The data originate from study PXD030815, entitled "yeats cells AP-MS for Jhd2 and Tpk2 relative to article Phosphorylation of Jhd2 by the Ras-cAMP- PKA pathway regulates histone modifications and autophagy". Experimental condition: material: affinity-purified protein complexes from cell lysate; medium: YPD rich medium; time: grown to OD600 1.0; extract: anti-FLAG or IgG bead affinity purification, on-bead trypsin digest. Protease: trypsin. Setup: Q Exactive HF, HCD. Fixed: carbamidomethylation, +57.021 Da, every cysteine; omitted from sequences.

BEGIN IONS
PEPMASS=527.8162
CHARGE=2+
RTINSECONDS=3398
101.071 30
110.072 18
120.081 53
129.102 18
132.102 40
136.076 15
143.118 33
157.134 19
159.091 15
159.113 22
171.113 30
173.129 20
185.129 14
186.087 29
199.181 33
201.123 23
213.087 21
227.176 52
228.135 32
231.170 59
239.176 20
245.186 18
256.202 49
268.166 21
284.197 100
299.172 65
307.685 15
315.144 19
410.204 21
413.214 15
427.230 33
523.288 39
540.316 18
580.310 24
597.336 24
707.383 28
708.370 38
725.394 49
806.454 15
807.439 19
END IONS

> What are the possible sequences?
QAINLGQVVL (99%)

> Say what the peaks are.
{"101.07": "a1", "132.10": "y1", "231.17": "y2", "299.17": "AIN internal", "410.20": "b4-17", "413.21": "NLGQ internal", "427.23": "b4", "523.29": "b5-17", "540.32": "b5", "580.31": "b6-17", "597.34": "b6", "707.38": "b7-18", "708.37": "b7-17", "725.39": "b7", "806.45": "b8-18", "807.44": "b8-17"}

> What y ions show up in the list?
y1 and y2.

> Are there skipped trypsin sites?
There are none.

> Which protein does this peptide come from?
Large ribosomal subunit protein eL14A (RPL14A, P36105), residues 56 to 65 (other genes whose proteins hold it: 1).